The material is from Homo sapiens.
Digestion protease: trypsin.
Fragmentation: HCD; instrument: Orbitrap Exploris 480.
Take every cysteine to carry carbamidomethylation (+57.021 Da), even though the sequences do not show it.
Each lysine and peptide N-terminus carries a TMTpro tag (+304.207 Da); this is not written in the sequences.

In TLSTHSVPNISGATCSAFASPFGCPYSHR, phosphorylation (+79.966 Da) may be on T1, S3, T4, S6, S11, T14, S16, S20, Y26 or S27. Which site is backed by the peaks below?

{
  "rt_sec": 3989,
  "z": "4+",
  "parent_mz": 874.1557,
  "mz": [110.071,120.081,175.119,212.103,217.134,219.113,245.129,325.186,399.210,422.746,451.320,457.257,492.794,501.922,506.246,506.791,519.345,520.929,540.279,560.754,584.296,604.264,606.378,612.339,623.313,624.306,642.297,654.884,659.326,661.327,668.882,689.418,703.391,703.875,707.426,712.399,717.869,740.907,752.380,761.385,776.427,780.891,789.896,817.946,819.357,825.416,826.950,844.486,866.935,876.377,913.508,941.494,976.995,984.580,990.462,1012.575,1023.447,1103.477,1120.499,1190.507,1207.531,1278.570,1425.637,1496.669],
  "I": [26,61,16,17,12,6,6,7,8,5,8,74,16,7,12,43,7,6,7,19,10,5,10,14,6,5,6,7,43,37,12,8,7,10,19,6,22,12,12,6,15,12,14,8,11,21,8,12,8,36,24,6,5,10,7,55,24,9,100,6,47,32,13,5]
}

The peptide is TLSTHS[+79.9663]VPNISGATCSAFASPFGCPYSHR, with the modification on S6. For b(5)++ at 422.746, b(4) at 707.426 and b(5) at 844.486, S6 gives a match and placement on T4 gives none. The signal assigned to b(3) at 606.378, b(4) at 707.426 and b(5) at 844.486 is compatible with S6 and not with S3. On the basis of b(3) at 606.378, b(4) at 707.426 and b(5) at 844.486, the site that fits is S6, not T1.

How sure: almost certain, 99%
Explained peaks: 175.12: y(1) +R; 399.21: y(3) +SH; 659.33: y(5) +PY; 819.36: y(6) +C; 876.38: y(7) +G; 1023.45: y(8) +F; 1120.50: y(9) +P; 560.75: y(9)++; 1207.53: y(10) +S; 604.26: y(10)++; 1278.57: y(11) +A; 1425.64: y(12) +F; 1496.67: y(13) +A; 519.35: b(2) +TL; 606.38: b(3) +S; 707.43: b(4) +T; 844.49: b(5) +H; 422.75: b(5)++; 506.25: b(6)++ +S[+79.9663]; 661.33: b(9)++ +VPN; 717.87: b(10)++ +I; 761.39: b(11)++ +S; 789.90: b(12)++ +G; 825.42: b(13)++ +A; 642.30: y(5)-NH3; 1103.48: y(9)-NH3; 1190.51: y(10)-NH3; 689.42: b(4)-H2O; 913.51: b(6)-H3PO4; 457.26: b(6)-H3PO4++; 1012.58: b(7)-H3PO4; 506.79: b(7)-H3PO4++; 612.34: b(9)-H3PO4++; 668.88: b(10)-H3PO4++; 712.40: b(11)-H3PO4++; 752.38: b(11)-H2O++; 740.91: b(12)-H3PO4++; 780.89: b(12)-H2O++; 776.43: b(13)-H3PO4++; 826.95: b(14)-H3PO4++; 866.94: b(14)-H2O++; 990.46: b(16)-H2O++; 212.10: internal-PN; 217.13: internal-PF-CO; 219.11: internal-AF; 245.13: internal-PF; 325.19: internal-PNI; 540.28: internal-PNISGA; 110.07: immonium H; 120.08: immonium F